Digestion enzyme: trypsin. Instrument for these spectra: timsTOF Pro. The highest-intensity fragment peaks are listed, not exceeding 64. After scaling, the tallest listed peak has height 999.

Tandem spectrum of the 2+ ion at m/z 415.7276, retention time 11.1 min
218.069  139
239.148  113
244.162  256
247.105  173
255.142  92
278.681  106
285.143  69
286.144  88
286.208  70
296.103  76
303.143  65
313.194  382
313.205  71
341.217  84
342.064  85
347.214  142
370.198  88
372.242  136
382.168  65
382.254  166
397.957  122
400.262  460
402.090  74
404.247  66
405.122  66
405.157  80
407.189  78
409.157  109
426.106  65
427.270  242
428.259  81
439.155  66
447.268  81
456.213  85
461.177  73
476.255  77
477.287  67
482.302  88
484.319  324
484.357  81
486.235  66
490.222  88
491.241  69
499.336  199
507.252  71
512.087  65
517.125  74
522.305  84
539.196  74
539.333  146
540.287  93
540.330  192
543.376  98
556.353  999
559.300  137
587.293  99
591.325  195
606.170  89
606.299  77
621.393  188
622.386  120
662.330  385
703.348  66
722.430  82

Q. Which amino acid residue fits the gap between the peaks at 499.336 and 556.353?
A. The gap is 57.017, which matches glycine (G), residue mass 57.021.

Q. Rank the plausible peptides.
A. [Gln->pyro-Glu]-QYGVRPK
Conf.: fairly high

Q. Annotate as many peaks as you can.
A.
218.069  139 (unknown)
239.148  113 (unknown)
244.162  256 (y2)
247.105  173 (a2)
255.142  92 (unknown)
278.681  106 (y5²⁺)
285.143  69 (b5-H2O²⁺)
286.144  88 (unknown)
286.208  70 (unknown)
296.103  76 (unknown)
303.143  65 (unknown)
313.194  382 (GVR internal)
313.205  71 (unknown)
341.217  84 (unknown)
342.064  85 (unknown)
347.214  142 (unknown)
370.198  88 (unknown)
372.242  136 (unknown)
382.168  65 (unknown)
382.254  166 (y3-H2O)
397.957  122 (unknown)
400.262  460 (y3)
402.090  74 (unknown)
404.247  66 (unknown)
405.122  66 (unknown)
405.157  80 (unknown)
407.189  78 (unknown)
409.157  109 (unknown)
426.106  65 (unknown)
427.270  242 (unknown)
428.259  81 (unknown)
439.155  66 (unknown)
447.268  81 (unknown)
456.213  85 (unknown)
461.177  73 (unknown)
476.255  77 (YGVR internal)
477.287  67 (unknown)
482.302  88 (y4-NH3)
484.319  324 (unknown)
484.357  81 (unknown)
486.235  66 (unknown)
490.222  88 (unknown)
491.241  69 (unknown)
499.336  199 (y4)
507.252  71 (unknown)
512.087  65 (unknown)
517.125  74 (unknown)
522.305  84 (unknown)
539.196  74 (unknown)
539.333  146 (y5-NH3)
540.287  93 (unknown)
540.330  192 (unknown)
543.376  98 (unknown)
556.353  999 (y5)
559.300  137 (unknown)
587.293  99 (b5)
591.325  195 (unknown)
606.170  89 (unknown)
606.299  77 (unknown)
621.393  188 (unknown)
622.386  120 (unknown)
662.330  385 (unknown)
703.348  66 (unknown)
722.430  82 (unknown)